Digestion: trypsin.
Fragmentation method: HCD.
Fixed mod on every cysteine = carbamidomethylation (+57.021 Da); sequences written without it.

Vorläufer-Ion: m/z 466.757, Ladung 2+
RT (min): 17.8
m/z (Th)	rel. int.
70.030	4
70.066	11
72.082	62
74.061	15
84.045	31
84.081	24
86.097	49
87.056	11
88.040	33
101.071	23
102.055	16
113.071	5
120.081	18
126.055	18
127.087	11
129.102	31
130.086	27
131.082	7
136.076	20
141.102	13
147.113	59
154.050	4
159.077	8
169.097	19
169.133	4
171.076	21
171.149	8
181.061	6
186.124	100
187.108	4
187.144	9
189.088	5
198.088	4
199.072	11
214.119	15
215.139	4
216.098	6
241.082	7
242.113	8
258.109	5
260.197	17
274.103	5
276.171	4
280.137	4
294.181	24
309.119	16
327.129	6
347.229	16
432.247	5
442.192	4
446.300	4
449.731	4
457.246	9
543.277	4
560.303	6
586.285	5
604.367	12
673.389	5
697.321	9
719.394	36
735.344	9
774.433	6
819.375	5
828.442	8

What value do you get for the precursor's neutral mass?
It is 931.499 Da, since (m/z − 1.00728) × 2 gives that value.

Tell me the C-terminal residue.
K, that is, lysine.

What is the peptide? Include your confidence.
1. NVDGTVSIK [99%]

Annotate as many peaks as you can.
mz,ion
72.082,immonium V
74.061,immonium T
84.081,immonium K-NH3
86.097,immonium L/I
87.056,a1
88.040,immonium D
129.102,y1-H2O
130.086,y1-NH3
131.082,int(GT-CO)
147.113,y1
159.077,int(GT)
169.097,int(VS-H2O)
186.124,a2
187.108,int(VS)
214.119,b2
215.139,y4-NH3²⁺
260.197,y2
274.103,int(DGT)
347.229,y3
446.300,y4
586.285,b6
604.367,y6
719.394,y7

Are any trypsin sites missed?
None were missed.

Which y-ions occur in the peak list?
y1, y2, y3, y4, y6 and y7.